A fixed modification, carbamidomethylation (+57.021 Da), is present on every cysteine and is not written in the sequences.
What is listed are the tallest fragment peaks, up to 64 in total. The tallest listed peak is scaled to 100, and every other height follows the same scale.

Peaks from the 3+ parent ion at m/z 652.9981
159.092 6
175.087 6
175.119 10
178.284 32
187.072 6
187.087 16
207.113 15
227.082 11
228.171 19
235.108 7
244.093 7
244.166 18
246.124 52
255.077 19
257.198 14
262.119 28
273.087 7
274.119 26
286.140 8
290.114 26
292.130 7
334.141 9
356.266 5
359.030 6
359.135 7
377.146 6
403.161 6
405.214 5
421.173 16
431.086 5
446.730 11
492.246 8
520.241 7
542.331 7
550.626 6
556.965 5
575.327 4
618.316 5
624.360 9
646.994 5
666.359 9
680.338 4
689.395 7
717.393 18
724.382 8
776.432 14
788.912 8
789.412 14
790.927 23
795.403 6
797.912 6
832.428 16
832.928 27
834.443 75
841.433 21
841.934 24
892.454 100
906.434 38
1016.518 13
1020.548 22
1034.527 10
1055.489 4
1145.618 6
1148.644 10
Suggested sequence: SWSYGEVKKPETINYR 99%
PTMs: none
Elemental formula: C89H133N23O27
Theoretical neutral mass: 1955.9741 Da
Precursor mass error: -0.8 ppm
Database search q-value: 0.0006
Neutral mass: 1955.972 Da
Residues whose order the peaks leave open: S1-W2, S3-Y4, G5-E6, T12-Y15
Interpreted peaks:
m/z 159.092: imm(W)
m/z 175.119: y1
m/z 246.124: a2
m/z 274.119: b2
m/z 286.140: int. GEV
m/z 356.266: int. VKK
m/z 446.730: y7 2+
m/z 492.246: int. TINY
m/z 624.360: y10 2+
m/z 646.994: prec-H2O 3+
m/z 666.359: y5
m/z 717.393: y12 2+
m/z 795.403: y6
m/z 892.454: y7
m/z 1020.548: y8
m/z 1148.644: y9

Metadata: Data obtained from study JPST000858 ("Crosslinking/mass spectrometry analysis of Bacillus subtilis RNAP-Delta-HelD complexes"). Experimental condition: organism: Bacillus subtilis; material: purified RNA polymerase complex; genotype: RNAP from helD and rpoE (delta) deletion strain; treatment: none (RNAP alone); extract: unfractionated digest (10%). Enzyme: trypsin. Mass spectrometer used: Orbitrap Fusion Lumos.